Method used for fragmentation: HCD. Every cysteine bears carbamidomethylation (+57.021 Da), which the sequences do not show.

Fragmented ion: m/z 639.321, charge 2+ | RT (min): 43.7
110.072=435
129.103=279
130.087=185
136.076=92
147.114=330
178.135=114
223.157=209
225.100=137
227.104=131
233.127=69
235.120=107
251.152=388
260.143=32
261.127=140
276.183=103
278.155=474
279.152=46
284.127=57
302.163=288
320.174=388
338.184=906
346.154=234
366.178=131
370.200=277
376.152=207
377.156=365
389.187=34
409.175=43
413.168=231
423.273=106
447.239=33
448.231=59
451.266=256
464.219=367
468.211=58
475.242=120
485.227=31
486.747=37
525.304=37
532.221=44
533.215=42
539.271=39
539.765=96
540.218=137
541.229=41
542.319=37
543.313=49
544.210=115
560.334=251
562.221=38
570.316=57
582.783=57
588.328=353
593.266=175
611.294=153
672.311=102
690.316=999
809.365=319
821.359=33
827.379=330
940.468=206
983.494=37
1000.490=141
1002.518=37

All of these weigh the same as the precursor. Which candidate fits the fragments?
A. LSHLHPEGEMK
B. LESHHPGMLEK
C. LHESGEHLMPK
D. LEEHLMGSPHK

LSHLHPEGEMK, listed as A.

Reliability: secure, 99%
Annotation: 690.316: y6, 338.184: b3, 278.155: y2, 110.072: imm. H, 251.152: internal HL, 320.174: b3-18, 464.219: y4, 588.328: b5, 147.114: y1, 827.379: y7, 809.365: y7-18, 129.103: y1-18, 451.266: b4, 560.334: a5, 413.168: internal PEGE, 223.157: internal HL-28, 940.468: y8, 130.087: y1-17, 593.266: y5, 1000.490: b9, 261.127: y2-17, 225.100: internal SH, 227.104: internal PE, 475.242: internal SHLH, 544.210: internal PEGEM, 235.120: internal HP, 423.273: a4, 672.311: y6-18, 582.783: y10(2+), 570.316: b5-18, 284.127: internal PEG, 389.187: y3-18, 260.143: y2-18